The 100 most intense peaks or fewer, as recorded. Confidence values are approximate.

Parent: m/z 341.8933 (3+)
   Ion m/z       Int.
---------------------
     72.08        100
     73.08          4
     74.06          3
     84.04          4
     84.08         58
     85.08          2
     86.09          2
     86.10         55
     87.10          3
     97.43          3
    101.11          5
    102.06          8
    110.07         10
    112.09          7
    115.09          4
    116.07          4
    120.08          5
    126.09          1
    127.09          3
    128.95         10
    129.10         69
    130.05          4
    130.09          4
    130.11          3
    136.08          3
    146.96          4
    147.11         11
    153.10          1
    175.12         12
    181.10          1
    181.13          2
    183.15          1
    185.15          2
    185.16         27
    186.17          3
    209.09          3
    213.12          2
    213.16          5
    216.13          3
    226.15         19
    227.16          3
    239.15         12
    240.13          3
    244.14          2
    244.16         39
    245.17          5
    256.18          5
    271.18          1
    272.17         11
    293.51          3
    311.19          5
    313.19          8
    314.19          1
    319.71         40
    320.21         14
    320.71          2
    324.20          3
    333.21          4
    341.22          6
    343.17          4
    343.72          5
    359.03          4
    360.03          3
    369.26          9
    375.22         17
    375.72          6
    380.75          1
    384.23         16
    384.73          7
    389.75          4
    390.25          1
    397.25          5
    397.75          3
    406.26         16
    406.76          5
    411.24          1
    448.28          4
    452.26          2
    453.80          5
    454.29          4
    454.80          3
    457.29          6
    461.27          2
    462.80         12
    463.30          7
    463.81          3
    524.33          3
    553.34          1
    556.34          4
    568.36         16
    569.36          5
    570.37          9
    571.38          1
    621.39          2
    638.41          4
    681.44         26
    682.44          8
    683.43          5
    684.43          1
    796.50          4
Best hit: VLVRPSKPK
Confidence: strong
Modified residues: none
Elemental formula: C47H86N14O11
Share of listed intensity explained: 58%
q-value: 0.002
Protein: CXADR-like membrane protein (CLMP, Q9H6B4)
Organism: Homo sapiens
Neutral mass: 1022.658 Da
Order not shown by the fragments: V3-R4, P5-K7
Identified fragments:
* 72.08 = immonium V
* 73.08 = immonium V isotope
* 74.06 = y1^2
* 84.08 = immonium K-NH3
* 85.08 = immonium K-NH3 isotope
* 86.10 = immonium L/I
* 87.10 = immonium L/I isotope
* 101.11 = immonium K
* 112.09 = immonium R-NH3
* 129.10 = y1-H2O
* 130.09 = y1-NH3
* 130.11 = y1-H2O isotope
* 147.11 = y1
* 185.16 = a2
* 186.17 = a2 isotope
* 213.16 = b2
* 226.15 = b4-NH3^2
* 244.16 = y2
* 245.17 = y2 isotope
* 313.19 = internal PSK
* 314.19 = internal PSK isotope
* 369.26 = internal LVR
* 397.25 = y7-H2O^2
* 397.75 = y7-H2O^2 isotope
* 406.26 = y7^2
* 406.76 = y7^2 isotope
* 453.80 = y8-H2O^2
* 454.29 = y8-H2O^2 isotope
* 454.80 = y8-H2O^2 2nd isotope
* 462.80 = y8^2
* 463.30 = y8^2 isotope
* 463.81 = y8^2 2nd isotope
* 556.34 = y5

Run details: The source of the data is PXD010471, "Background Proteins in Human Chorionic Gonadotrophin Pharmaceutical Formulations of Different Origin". Species: Homo sapiens. Proteolysis was carried out with trypsin. The mass spectrometer used was Q Exactive, with HCD as the fragmentation method.